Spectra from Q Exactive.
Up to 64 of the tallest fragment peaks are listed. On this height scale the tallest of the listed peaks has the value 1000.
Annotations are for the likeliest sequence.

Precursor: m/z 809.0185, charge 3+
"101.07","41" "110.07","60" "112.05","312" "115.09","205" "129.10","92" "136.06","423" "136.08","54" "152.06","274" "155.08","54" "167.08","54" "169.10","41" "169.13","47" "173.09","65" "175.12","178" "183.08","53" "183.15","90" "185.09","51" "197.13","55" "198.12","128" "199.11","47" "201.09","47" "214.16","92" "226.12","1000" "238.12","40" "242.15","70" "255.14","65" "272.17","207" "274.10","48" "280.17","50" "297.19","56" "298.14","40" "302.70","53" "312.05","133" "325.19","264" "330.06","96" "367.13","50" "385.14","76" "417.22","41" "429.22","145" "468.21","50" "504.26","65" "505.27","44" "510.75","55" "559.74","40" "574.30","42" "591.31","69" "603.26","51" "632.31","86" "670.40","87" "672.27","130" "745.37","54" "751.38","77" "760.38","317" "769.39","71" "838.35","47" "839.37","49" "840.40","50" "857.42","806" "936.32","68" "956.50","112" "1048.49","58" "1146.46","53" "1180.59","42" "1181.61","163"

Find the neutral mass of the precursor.
2424.034 Da, the result of (m/z minus 1.00728) times 3.

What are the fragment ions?
101.07 (Q immonium), 169.13 (a2+), 175.12 (y1+), 197.13 (b2+), 325.19 (internal PQV), 417.22 (y4+), 429.22 (y8++), 504.26 (y5+), 505.27 (b6-H3PO4+), 591.31 (y11++), 603.26 (b6+), 632.31 (y6+), 672.27 (b7-H3PO4+), 760.38 (y7+), 840.40 (y8-NH3+), 857.42 (y8+), 936.32 (b9-H3PO4+), 956.50 (y9+), 1146.46 (b11-H3PO4+), 1181.61 (y11+)

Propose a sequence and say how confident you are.
VPS[+79.9663]PAAS[+79.9663]PS[+79.9663]PIPQVPQQSGGQR, 0.99

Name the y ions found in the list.
y1, y4, y5, y6, y7, y8, y9 and y11.